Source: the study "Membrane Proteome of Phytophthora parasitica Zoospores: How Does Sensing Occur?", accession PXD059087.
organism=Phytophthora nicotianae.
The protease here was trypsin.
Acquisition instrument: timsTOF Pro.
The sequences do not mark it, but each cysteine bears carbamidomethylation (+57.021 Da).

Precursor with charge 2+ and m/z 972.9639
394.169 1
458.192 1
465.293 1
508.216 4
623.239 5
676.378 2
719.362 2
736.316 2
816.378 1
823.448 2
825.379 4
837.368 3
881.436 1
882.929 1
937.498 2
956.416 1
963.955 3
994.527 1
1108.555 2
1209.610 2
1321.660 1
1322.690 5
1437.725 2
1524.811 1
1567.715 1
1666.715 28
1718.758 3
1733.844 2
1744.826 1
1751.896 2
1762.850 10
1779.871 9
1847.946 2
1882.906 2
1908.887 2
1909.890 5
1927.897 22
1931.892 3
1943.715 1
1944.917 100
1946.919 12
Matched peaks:
y3 +DIM[+15.9949] 394.169
y4 +N 508.216
y5 +D 623.239
y6 +L 736.316
y7 +T 837.368
y15 1718.758
b4 465.293
b6 +PN 676.378
b7 +F 823.448
b8 +N 937.498
b9 +G 994.527
b10 +N 1108.555
b11 +T 1209.610
b12 +L 1322.690
b13 +D 1437.725
b13^2+ 719.362
b16 +NDI 1779.871
b15-NH3^2+ 825.379
b16-NH3 1762.850
b16-H2O^2+ 881.436
p-H2O^2+ 963.955
p 1944.917
int. LDND 458.192
ID: IITHPNFNGNTLDNDIM[+15.9949] - almost certain, 99%
Modified residues: oxidation on M17 | Elemental formula: C83H129N23O29S | Calculated monoisotopic mass: 1943.9047 Da | Matched intensity: 65% | Protein: Trypsin (P00761) | Taxon: Sus scrofa | Neutral mass: 1943.913 Da | Order taken from the database: T3-H4, P5-N6, D15-I16